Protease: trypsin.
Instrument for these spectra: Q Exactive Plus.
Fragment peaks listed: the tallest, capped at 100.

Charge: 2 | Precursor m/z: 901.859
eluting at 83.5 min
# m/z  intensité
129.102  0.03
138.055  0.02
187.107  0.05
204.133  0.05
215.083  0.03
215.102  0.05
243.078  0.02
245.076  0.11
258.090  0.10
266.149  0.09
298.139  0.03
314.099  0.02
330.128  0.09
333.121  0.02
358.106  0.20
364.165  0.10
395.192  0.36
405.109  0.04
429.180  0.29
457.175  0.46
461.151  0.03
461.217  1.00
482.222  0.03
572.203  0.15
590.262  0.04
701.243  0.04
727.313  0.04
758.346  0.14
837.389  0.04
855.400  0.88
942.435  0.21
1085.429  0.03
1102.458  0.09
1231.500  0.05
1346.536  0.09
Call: C[Pyro-carbamidomethyl]VDVDEC[Carbamidomethyl]SPPAEPC[Carbamidomethyl]GK
Assignment confidence: 0.75
Precursor neutral mass: 1801.703 Da
Annotation: {"y2": 204.133, "y3": 364.165, "y4": 461.217, "y5": 590.262, "y7": 758.346, "y8": 855.400, "y9": 942.435, "y10": 1102.458, "y11": 1231.500, "y12": 1346.536, "b2": 243.078, "b3": 358.106, "b4": 457.175, "b5": 572.203, "b6": 701.243, "y1-H2O": 129.102, "y2-NH3": 187.107, "y8-H2O": 837.389, "y10-NH3": 1085.429, "a2": 215.083, "a4": 429.180, "VD internal": 215.102, "DE internal": 245.076, "PC[Carbamidomethyl] internal": 258.090, "PPA internal": 266.149, "PAE internal": 298.139, "DVD internal": 330.128, "PPAE internal": 395.192, "DEC[Carbamidomethyl] internal": 405.109}